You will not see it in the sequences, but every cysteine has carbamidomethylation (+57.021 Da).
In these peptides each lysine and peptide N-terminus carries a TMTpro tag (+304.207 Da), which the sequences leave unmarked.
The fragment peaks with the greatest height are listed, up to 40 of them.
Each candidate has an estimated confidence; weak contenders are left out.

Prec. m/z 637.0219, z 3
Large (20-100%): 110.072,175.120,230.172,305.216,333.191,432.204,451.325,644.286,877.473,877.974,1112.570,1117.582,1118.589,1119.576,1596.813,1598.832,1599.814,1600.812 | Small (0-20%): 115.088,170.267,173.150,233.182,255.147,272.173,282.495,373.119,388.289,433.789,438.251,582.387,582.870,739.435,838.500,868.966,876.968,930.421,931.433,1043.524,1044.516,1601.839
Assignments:
mz,ion
175.120,y1 +R
272.173,y2 +P
432.204,y3 +C
644.286,y5 +PD
930.421,y8 +ANT
433.789,b2²⁺ +KE
582.870,b5²⁺ +LAN
739.435,b8²⁺ +TPD
255.147,y2-NH3
373.119,int PDC
305.216,intact tag
Peptide call: KELANTPDCPR
P(correct): 0.99
PTMs: only the fixed ones | Molecular formula: C69[13C]14H139N19[15N]4O25S | Precursor error: +2.8 ppm | Explained intensity: 26% | Cleavages seen: 7 of 10 | Species: Mus musculus | Observed mass: 1908.044 Da | Order not fixed by the main ion series: K1-E2, A4-N5, P7-D8

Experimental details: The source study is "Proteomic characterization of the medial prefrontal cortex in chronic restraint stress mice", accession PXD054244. Organism(s): Mus musculus. Recorded for this sample: material: medial prefrontal cortex. Proteolysis was carried out with trypsin. Tandem mass spectra were obtained on Orbitrap Fusion Lumos.